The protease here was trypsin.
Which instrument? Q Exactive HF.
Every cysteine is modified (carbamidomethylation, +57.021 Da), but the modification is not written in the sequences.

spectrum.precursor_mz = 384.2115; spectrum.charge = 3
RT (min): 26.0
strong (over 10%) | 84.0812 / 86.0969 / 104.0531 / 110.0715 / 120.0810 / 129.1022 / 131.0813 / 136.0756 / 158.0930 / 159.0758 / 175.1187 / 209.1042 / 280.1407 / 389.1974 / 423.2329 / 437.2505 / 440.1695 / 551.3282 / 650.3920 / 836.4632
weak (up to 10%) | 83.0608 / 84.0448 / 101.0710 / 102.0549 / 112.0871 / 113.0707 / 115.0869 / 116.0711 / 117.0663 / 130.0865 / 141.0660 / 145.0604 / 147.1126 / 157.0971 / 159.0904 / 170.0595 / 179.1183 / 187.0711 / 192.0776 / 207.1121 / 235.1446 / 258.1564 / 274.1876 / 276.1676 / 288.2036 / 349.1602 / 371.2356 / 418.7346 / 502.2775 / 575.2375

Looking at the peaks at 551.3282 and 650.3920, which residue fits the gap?
A difference of 99.0638 is observed; it matches valine (V), residue mass 99.0684.

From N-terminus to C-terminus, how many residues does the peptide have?
11 residues long.

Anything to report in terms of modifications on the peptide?
No, there is none to report.

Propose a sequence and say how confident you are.
ASGVGEVKFTR
Match confidence: firm

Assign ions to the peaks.
imm E-H2O at 84.0448, imm K-NH3 at 84.0812, imm E at 102.0549, imm R-NH3 at 112.0871, imm F at 120.0810, a2 at 131.0813, b2-H2O at 141.0660, y1-NH3 at 158.0930, b2 at 159.0758, y1 at 175.1187, y2-H2O at 258.1564, y2 at 276.1676, y7²⁺ at 418.7346, y3 at 423.2329, y4 at 551.3282, y5 at 650.3920, y7 at 836.4632

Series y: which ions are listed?
y1, y2, y3, y4, y5 and y7.